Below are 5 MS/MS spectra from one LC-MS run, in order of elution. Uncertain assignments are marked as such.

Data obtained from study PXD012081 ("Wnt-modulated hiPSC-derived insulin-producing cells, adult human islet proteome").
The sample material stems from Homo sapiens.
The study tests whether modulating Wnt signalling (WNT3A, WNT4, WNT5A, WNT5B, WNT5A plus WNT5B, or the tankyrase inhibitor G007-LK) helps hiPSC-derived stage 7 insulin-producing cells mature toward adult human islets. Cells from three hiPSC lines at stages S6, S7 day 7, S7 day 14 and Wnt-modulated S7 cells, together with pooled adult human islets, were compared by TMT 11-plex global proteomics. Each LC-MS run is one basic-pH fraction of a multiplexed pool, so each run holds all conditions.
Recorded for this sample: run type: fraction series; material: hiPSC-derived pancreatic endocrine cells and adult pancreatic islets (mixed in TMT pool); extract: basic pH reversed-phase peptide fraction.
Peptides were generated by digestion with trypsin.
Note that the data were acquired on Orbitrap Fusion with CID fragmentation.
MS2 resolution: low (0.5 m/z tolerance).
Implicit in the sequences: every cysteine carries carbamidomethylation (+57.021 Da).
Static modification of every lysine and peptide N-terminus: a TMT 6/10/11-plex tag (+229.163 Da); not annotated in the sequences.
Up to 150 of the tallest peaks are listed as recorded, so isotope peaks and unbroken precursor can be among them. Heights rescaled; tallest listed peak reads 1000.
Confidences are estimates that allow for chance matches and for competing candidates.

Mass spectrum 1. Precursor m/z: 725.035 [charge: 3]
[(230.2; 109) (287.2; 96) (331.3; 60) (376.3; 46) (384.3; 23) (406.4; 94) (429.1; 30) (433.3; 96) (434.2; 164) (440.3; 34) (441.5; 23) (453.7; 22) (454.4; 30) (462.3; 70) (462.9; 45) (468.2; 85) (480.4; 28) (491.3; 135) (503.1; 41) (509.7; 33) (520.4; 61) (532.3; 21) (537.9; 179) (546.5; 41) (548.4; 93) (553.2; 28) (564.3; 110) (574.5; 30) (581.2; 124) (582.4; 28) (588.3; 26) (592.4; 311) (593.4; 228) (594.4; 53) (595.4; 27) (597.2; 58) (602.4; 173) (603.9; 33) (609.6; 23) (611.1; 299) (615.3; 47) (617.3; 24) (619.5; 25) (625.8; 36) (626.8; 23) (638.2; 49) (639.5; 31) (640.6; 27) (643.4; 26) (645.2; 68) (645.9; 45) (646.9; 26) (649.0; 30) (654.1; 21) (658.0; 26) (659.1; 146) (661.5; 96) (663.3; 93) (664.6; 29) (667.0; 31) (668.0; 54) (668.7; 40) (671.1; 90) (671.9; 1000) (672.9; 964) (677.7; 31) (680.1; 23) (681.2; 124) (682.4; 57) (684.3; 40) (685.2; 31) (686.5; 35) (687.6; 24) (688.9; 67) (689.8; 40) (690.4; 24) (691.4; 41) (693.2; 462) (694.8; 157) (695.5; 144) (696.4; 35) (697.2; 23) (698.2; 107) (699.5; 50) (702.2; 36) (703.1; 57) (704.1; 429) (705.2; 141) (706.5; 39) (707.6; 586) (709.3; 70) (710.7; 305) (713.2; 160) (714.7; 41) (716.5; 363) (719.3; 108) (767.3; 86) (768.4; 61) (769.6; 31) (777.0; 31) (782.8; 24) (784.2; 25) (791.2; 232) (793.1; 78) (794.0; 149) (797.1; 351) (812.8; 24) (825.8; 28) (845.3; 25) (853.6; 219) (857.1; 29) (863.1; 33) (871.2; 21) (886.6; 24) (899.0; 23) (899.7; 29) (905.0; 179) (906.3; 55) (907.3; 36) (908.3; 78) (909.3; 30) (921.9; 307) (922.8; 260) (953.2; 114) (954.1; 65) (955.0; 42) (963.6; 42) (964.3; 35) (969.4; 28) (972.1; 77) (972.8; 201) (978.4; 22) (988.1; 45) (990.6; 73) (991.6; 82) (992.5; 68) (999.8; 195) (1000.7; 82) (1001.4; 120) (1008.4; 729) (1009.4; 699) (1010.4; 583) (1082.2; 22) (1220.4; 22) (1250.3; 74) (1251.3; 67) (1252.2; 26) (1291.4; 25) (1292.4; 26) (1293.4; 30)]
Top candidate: THLGERPAECAECGK
Estimated probability: 0.99
Modified residues: only the fixed ones; Monoisotopic mass: 2172.0822 Da; Source protein: Zinc finger protein 672 (ZNF672, Q499Z4); Residues whose order the peaks leave open: G4-E5, R6-E9, C10-E12
Fragment ions:
- y(1), 376.3
- y(2), 433.3
- y(6), 953.2
- y(10)²⁺, 704.1
- y(12)²⁺, 797.1
- y(13)²⁺, 853.6
- y(14)²⁺, 921.9
- b(1), 331.3
- b(2), 468.2
- b(5), 767.3
- b(9)²⁺, 611.1
- b(12)²⁺, 791.2
- a(2), 440.3
- b(3) or b(13)³⁺, 581.2
- precursor-H2O³⁺, 719.3
- y(6)+i, 954.1

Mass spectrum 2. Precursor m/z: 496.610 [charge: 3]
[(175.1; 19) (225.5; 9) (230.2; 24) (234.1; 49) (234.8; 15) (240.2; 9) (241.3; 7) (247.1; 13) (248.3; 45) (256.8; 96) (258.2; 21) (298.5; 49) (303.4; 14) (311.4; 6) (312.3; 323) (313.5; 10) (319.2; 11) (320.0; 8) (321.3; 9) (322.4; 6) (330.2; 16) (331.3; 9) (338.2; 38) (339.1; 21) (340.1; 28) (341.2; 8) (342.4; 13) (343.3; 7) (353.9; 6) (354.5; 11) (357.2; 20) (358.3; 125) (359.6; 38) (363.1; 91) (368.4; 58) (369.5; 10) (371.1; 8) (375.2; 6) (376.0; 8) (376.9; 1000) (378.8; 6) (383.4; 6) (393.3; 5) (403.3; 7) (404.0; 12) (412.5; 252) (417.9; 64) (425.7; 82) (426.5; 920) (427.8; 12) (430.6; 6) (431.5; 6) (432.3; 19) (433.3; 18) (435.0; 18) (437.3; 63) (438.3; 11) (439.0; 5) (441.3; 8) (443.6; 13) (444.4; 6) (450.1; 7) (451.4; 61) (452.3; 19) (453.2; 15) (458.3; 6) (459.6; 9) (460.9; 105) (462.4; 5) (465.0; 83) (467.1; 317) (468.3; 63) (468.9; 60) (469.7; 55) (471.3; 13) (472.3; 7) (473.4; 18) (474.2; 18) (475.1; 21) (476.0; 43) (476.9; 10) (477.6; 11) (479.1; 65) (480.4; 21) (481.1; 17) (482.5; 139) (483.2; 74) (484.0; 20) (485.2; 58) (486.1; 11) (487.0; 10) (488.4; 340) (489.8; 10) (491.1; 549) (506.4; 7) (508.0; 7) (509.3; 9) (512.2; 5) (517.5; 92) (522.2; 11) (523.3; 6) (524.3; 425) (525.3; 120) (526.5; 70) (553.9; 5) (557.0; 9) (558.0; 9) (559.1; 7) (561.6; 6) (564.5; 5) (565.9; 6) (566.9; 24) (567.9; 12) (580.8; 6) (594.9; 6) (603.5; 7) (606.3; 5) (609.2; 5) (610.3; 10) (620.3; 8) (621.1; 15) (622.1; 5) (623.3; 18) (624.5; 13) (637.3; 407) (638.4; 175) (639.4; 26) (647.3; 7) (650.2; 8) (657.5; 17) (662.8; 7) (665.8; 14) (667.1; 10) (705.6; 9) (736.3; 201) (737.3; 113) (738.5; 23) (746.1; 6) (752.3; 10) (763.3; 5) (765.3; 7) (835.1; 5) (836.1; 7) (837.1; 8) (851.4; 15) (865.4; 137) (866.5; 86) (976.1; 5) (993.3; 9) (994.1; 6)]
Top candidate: QHQEVISVYR
Estimated probability: 0.99
Modified residues: only the fixed ones; Monoisotopic mass: 1486.8095 Da; Source protein: Ankycorbin (RAI14, Q9P0K7); Residues whose order the peaks leave open: Y9-R10
Fragment ions:
- y(2), 338.2
- y(3), 437.3
- y(4), 524.3
- y(5), 637.3
- y(6), 736.3
- y(7), 865.4
- b(1), 358.3
- b(2)²⁺, 248.3
- b(3)²⁺, 312.3
- b(4)²⁺, 376.9
- b(5)²⁺, 426.5
- y(8)-H2O²⁺, 488.4
- b(7)-H2O²⁺, 517.5
- b(8)-H2O²⁺, 566.9
- a(2), 467.1
- y(3)+i, 438.3
- y(4)+i, 525.3
- y(5)+i, 638.4
- y(6)+i, 737.3
- y(7)+i, 866.5

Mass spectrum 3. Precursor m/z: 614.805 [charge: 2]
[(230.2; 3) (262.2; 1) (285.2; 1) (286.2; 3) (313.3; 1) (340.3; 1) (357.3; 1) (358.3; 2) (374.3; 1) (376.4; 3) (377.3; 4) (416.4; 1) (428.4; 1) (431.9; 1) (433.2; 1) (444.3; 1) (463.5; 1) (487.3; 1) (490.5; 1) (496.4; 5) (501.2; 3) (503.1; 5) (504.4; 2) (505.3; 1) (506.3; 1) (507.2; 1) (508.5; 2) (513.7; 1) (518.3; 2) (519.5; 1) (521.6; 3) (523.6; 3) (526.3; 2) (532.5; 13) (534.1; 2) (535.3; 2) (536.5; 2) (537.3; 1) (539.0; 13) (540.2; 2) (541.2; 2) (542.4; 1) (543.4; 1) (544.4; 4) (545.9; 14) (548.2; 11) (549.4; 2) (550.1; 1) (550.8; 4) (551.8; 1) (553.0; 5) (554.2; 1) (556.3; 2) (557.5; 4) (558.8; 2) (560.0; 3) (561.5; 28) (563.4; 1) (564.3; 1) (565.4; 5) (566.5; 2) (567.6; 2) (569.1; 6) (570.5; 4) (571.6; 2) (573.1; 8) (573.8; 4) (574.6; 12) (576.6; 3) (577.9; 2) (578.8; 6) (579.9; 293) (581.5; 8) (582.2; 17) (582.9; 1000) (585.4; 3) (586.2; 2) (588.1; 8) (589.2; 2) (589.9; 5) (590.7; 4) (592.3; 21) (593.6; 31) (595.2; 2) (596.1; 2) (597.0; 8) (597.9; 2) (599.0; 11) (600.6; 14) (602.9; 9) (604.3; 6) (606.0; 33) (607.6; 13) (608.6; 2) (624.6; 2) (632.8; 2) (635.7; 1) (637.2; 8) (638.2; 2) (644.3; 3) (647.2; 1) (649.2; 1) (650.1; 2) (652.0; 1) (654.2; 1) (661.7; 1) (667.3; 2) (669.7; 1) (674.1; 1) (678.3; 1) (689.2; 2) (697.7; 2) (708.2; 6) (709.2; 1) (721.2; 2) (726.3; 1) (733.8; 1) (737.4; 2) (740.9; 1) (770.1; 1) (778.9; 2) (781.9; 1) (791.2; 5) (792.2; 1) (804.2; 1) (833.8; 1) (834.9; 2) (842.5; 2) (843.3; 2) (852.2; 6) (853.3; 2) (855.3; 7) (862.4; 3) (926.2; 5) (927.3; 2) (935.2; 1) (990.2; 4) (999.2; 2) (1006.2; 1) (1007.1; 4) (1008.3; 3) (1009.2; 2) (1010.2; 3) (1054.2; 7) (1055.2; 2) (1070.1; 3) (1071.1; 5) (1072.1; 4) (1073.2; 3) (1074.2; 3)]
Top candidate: M[+15.9949]MEAFAQR
Estimated probability: 0.40
Close rivals: MM[+15.9949]EAFAQR (0.20); none of these (0.40)
Fragment ions (best match):
- y(5), 592.3
- precursor-H2O²⁺, 606.0

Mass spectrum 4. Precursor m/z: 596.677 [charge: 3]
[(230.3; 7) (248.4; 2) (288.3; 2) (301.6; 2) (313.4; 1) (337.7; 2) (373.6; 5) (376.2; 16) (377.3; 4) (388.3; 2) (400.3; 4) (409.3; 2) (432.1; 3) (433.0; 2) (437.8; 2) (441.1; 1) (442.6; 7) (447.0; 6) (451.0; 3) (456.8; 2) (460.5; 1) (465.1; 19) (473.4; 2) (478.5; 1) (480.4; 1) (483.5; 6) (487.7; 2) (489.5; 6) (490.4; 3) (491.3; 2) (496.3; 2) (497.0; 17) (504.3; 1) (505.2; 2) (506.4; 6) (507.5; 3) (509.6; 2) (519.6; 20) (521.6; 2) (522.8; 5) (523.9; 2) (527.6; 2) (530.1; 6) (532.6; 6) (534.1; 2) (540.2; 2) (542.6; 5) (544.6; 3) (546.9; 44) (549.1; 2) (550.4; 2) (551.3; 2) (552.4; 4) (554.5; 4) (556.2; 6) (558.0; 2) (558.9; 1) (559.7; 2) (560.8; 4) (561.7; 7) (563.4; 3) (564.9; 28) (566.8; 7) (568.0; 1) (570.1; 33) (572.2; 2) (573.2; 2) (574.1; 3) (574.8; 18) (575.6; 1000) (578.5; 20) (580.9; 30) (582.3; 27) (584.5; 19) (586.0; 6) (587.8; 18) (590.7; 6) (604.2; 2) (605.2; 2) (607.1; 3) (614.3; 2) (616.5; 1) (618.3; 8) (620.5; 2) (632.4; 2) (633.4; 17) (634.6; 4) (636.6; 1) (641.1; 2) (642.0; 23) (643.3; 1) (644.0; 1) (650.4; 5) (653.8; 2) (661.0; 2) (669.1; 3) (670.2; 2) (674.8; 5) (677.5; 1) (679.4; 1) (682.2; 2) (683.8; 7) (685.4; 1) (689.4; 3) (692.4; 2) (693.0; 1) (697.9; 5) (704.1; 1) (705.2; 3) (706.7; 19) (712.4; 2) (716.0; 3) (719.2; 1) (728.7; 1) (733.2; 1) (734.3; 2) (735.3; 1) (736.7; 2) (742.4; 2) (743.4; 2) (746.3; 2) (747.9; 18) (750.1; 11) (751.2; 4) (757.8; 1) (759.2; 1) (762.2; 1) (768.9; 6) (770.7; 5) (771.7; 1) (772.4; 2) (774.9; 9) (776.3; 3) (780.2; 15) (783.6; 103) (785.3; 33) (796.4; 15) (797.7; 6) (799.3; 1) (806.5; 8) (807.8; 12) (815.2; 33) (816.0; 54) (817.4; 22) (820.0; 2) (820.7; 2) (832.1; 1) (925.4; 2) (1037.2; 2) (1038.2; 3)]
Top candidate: M[+15.9949]EKEYGSLK
Estimated probability: 0.90
Modified residues: oxidation on M1; Monoisotopic mass: 1787.0108 Da; Source protein: Secretogranin-3 (SCG3, Q8WXD2); Residues whose order the peaks leave open: M1-Y5, G6-K9
Fragment ions:
- b(5)²⁺, 578.5

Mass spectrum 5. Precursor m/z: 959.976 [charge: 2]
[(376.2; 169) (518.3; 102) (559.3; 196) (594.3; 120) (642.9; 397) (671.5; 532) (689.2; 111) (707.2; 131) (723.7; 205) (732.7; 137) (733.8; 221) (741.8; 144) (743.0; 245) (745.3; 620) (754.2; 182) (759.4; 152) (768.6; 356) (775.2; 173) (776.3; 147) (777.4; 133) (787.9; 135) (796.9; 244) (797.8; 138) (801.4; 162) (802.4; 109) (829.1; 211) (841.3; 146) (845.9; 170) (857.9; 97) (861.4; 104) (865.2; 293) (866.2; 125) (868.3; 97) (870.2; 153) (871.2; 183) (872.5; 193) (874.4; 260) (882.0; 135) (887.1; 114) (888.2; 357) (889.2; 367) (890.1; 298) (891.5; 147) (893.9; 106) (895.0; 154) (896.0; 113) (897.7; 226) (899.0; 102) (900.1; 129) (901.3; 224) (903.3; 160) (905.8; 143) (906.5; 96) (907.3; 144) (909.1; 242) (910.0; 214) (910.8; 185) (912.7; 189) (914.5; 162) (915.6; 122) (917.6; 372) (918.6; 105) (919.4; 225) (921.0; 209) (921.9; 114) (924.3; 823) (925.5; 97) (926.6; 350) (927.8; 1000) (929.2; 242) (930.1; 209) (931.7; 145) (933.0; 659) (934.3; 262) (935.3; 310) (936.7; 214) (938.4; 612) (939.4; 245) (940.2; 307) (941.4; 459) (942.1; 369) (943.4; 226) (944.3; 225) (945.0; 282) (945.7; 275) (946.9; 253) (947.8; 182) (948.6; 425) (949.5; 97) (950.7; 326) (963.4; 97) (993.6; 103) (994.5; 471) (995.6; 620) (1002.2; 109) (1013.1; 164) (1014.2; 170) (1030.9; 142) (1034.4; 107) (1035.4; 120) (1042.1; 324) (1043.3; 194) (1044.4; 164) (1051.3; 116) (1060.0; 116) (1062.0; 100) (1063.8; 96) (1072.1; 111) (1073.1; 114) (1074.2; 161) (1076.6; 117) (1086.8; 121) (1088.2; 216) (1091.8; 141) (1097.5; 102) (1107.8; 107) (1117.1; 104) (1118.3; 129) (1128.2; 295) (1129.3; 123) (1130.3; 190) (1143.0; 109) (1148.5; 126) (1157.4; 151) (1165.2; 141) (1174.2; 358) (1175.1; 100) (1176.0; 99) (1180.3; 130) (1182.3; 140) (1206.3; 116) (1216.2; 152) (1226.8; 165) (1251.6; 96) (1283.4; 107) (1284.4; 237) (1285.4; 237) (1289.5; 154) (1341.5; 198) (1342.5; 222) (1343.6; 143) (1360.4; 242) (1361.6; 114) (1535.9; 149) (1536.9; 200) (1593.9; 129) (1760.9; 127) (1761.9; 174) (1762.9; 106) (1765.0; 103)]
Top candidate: SIEADSFWCMSK
Estimated probability: 0.90
Modified residues: only the fixed ones; Monoisotopic mass: 1917.9371 Da; Source protein: TBC1 domain family member 22B (TBC1D22B, Q9NU19); Residues whose order the peaks leave open: S1-E3, S6-F7, M10-S11
Fragment ions:
- y(1), 376.2
- y(3), 594.3
- y(4), 754.2
- y(5), 940.2
- y(7), 1174.2
- y(8), 1289.5
- y(9), 1360.4
- b(3), 559.3
- b(5) or y(10)²⁺, 745.3
- precursor-H2O²⁺, 950.7
- y(7)+i, 1175.1
- y(9)+i, 1361.6